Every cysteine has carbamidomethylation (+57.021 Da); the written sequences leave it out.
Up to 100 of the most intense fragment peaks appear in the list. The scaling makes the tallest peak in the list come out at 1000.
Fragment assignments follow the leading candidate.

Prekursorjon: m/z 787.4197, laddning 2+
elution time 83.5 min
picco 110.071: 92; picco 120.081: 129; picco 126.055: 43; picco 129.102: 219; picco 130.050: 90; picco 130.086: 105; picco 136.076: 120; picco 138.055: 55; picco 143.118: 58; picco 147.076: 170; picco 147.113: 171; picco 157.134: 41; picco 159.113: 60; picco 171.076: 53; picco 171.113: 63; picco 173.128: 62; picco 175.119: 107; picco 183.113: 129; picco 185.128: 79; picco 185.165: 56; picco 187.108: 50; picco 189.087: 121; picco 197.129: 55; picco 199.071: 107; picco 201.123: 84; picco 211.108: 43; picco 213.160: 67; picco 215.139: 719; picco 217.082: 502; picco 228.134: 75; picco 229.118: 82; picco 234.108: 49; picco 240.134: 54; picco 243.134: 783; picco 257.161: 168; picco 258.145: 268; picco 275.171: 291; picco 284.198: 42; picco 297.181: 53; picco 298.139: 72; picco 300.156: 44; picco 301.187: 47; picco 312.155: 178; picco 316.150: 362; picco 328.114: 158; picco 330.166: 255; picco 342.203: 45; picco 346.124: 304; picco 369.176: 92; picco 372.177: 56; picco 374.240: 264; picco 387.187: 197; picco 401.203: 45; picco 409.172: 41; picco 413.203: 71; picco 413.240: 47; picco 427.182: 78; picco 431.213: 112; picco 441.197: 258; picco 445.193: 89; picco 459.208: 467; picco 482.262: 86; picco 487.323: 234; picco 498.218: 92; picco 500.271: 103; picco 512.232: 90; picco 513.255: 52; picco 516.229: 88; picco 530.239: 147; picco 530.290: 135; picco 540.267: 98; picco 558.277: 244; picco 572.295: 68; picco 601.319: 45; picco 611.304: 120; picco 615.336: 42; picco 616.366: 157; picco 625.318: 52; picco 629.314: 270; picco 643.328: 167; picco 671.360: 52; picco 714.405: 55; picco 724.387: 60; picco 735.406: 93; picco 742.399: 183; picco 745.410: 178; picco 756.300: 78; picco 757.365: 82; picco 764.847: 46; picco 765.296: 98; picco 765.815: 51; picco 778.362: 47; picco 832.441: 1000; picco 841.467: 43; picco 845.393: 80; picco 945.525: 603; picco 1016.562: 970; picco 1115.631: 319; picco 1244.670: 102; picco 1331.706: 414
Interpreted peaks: 129.10 -> y(1)-H2O | 130.09 -> y(1)-NH3 | 143.12 -> int VA-CO | 147.11 -> y(1) | 157.13 -> int AI-CO | 171.11 -> int VA | 173.13 -> int IS-CO | 183.11 -> int IS-H2O | 185.13 -> int AI | 185.17 -> int LV-CO | 189.09 -> int ES-CO | 199.07 -> int ES-H2O | 201.12 -> int IS | 211.11 -> int EV-H2O | 213.16 -> int LV | 215.14 -> a(2) | 217.08 -> int ES | 228.13 -> int VQ | 229.12 -> int EV | 243.13 -> b(2) | 257.16 -> y(2)-H2O | 258.15 -> y(2)-NH3 | 275.17 -> y(2) | 284.20 -> int VAI | 298.14 -> int SEV-H2O | 300.16 -> int EVA | 312.16 -> b(3)-H2O | 316.15 -> int SEV | 328.11 -> int ESE-H2O | 330.17 -> b(3) | 342.20 -> int ELV | 346.12 -> int ESE | 372.18 -> int EEL | 374.24 -> y(3) | 387.19 -> int SEVA | 401.20 -> int AISE | 413.24 -> int EVAI | 431.21 -> a(4) | 441.20 -> b(4)-H2O | 445.19 -> int ESEV | 459.21 -> b(4) | 487.32 -> y(4) | 500.27 -> y(9)-NH3++ | 540.27 -> b(5)-H2O | 558.28 -> b(5) | 601.32 -> a(6) | 611.30 -> b(6)-H2O | 616.37 -> y(5) | 629.31 -> b(6) | 714.41 -> a(7) | 724.39 -> b(7)-H2O | 742.40 -> b(7) | 745.41 -> y(6) | 832.44 -> y(7) | 945.53 -> y(8) | 1016.56 -> y(9) | 1115.63 -> y(10) | 1244.67 -> y(11) | 1331.71 -> y(12)
Putative peptide: LESEVAISEELVQK
Certainty: high, 99%
Modifications: none
Calculated monoisotopic mass: 1572.8247 Da
Precursor error: +0.1 ppm
Backbone bonds with an ion: 12 of 13
Protein: Reticulon (RTN4, F1N405)
Position in protein: 1085-1098
Organism: Bos taurus
Peptide ends: one end was not made by the enzyme
Order not shown by the fragments: L1-E2

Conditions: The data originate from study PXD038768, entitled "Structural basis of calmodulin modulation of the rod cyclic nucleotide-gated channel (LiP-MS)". The sample originates from Bos taurus. Sample details: material: rod outer segment membranes. Proteins were subjected to digestion with trypsin. Mass spectrometer: Orbitrap Exploris 480. Fragmentation method: HCD.